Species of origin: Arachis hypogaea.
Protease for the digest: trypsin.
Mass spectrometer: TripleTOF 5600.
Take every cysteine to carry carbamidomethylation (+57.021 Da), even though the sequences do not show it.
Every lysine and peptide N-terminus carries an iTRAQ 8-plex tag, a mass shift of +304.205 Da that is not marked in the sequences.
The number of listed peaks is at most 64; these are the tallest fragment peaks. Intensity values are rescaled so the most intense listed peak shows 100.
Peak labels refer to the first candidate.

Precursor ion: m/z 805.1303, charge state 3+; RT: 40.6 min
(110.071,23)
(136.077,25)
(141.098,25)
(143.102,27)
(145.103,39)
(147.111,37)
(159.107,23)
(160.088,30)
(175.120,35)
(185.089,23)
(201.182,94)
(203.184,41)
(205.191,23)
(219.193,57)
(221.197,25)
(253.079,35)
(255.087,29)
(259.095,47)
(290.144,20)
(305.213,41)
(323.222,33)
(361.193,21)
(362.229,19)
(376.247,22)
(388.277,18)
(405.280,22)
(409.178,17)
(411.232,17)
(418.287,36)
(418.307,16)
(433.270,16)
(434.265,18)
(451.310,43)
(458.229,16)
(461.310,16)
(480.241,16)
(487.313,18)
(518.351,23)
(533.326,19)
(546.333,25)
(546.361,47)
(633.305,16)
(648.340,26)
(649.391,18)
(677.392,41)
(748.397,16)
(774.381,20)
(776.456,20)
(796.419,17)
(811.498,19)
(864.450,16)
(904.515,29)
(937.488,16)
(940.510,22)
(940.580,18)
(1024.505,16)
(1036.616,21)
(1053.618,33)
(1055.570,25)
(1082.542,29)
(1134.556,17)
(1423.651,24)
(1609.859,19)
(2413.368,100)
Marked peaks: 175.120 y1, 362.229 b1, 405.280 a2, 433.270 b2, 518.351 a3, 546.361 b3, 649.391 a4, 677.392 b4, 776.456 b5, 811.498 y4, 1036.616 y6-NH3, 1053.618 y6, 1134.556 b8
Peptide matches:
1. GALMVNDELLLEGFKR - 50%
2. GALMVNDELILEGFKR - 50%
Leucine and isoleucine cannot be told apart here.
Measured neutral mass: 2412.369 Da